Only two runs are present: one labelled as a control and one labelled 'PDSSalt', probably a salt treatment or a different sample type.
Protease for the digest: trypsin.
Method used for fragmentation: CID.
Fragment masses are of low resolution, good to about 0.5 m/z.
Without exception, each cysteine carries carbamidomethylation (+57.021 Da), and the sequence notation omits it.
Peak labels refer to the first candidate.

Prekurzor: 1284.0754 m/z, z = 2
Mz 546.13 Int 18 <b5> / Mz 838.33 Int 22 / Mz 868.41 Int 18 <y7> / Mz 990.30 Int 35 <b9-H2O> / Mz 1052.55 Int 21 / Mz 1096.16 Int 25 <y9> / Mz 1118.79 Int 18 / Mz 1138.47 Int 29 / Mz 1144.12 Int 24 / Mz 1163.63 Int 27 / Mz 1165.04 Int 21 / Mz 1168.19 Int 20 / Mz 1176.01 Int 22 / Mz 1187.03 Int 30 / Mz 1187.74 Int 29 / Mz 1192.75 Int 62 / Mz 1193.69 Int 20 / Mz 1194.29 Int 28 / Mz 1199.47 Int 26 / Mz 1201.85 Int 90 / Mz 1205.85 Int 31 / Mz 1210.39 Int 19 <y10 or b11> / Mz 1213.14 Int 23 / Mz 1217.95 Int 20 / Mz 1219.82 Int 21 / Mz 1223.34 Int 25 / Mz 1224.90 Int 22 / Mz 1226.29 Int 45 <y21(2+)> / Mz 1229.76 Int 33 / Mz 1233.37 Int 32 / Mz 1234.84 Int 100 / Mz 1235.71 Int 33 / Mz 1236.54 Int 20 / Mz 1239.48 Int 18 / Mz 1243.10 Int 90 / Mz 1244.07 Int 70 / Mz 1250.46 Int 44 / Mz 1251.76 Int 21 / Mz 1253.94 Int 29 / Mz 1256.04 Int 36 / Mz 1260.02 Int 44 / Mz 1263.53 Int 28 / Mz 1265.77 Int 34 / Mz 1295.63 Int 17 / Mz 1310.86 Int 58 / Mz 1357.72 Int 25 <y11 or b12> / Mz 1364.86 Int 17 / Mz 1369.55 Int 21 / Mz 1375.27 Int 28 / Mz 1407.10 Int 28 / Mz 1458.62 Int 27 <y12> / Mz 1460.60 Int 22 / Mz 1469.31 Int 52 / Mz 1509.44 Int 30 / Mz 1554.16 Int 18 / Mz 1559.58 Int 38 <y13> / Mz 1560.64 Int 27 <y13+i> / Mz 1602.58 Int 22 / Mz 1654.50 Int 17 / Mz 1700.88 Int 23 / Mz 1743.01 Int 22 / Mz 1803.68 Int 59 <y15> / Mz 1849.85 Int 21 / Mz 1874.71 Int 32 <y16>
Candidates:
- DSQNTFAMLTTFNEVDM(ox)TNLMK (confidence 0.60)
- DSQNTFAMLTTFNEVDMTNLM(ox)K (confidence 0.40)